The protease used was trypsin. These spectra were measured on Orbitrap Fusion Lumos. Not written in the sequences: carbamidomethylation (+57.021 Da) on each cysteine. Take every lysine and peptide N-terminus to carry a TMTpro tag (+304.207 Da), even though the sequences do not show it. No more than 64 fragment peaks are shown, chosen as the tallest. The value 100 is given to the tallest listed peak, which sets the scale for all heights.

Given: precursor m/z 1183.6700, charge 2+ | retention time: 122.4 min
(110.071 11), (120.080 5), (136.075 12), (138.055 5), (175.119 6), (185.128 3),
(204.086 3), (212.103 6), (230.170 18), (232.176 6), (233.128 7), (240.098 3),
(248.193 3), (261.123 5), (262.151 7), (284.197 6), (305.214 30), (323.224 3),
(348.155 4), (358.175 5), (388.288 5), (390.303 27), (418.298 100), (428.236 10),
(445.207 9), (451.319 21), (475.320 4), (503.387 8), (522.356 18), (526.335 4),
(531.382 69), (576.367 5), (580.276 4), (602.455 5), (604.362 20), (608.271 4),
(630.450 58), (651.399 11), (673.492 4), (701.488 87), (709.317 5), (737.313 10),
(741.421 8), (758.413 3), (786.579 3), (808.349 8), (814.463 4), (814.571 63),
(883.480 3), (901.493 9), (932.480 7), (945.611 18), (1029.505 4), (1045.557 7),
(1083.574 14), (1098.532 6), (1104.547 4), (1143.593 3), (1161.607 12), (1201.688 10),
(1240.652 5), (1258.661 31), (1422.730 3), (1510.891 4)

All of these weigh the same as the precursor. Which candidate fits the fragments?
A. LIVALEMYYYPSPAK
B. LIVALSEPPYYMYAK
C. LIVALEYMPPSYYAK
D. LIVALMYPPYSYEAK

It is D, LIVALMYPPYSYEAK. Matched b and y ions by option: 7 for A, 7 for B, 7 for C and 13 for D.

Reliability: high
Peak labels: b1 418.298, b4 701.488, b2 531.382, b5 814.571, b3 630.450, y8 1258.661, tag ion 305.214, a1 390.303, y1 451.319, y2 522.356, b6 945.611, imm Y 136.075, y7 1161.607, y3 651.399, int PPYSYE 737.313, y5 901.493, int PPYS 445.207, a2 503.387, int YP-CO 233.128, int IVA 284.197, int YP 261.123, a3 602.455, int YPP 358.175, y8-H2O 1240.652, int PPYSY 608.271, a4 673.492, y4 814.463, int PYS 348.155, int AL 185.128, a5 786.579, y7-H2O 1143.593, y5-H2O 883.480